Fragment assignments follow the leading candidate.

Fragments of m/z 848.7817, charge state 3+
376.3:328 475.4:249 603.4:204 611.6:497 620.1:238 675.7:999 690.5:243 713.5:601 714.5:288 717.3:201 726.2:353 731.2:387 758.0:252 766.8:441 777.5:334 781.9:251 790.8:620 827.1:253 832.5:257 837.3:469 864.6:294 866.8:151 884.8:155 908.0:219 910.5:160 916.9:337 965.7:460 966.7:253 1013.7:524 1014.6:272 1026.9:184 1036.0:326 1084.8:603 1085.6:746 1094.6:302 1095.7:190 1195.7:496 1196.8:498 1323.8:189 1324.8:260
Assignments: y1 376.3, y2 475.4, y3 603.4, b10(2+) or y15(3+) 611.6, b11(2+) 675.7, y4 690.5, b5 713.5, b5 M+1 714.5, b12(2+) 726.2, y11(2+) 731.2, y12(2+) 766.8, y5 777.5, b13(2+) 790.8, y6 864.6, b15(2+) 884.8, y15(2+) 916.9, y7 965.7, y7 M+1 966.7, b8 1013.7, b8 M+1 1014.6, b18(2+) 1036.0, b9 or b19(2+) 1084.8, y8 1094.6, y8 M+1 1095.7, y9 1195.7, y10 1323.8
ID: [+229.1629]-AAILDANDAHQTETSSSQVK[+229.1629], secure
Mods: a TMT 6/10/11-plex tag on the N-terminus and a TMT 6/10/11-plex tag on K20
Theoretical neutral mass: 2543.3233 Da
Mass error: -0.0 ppm
Backbone bonds with an ion: 13 of 19
Protein match: Signal recognition particle subunit SRP68 (SRP68, Q9UHB9)
Position in protein: 530-549
Taxon: Homo sapiens
Neutral mass: 2543.323 Da
Specificity: one end was not made by the enzyme
Residues whose order the peaks leave open: A1-D5, A6-D8

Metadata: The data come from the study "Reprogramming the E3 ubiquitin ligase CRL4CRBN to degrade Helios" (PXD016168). Origin (species): Homo sapiens. Sample details: run type: fraction series; strain: Jurkat; material: cells; health: T-cell acute lymphoblastic leukemia cell line; time: 4 hours; tmt channels: vehicle (DMSO) x3, ALV1 1 µM, ALV2 1 µM; fraction: 19. Peptides were generated by digestion with trypsin. The spectra come from Orbitrap Fusion Lumos, and fragmentation was by CID. MS2 resolution: low (0.5 m/z tolerance).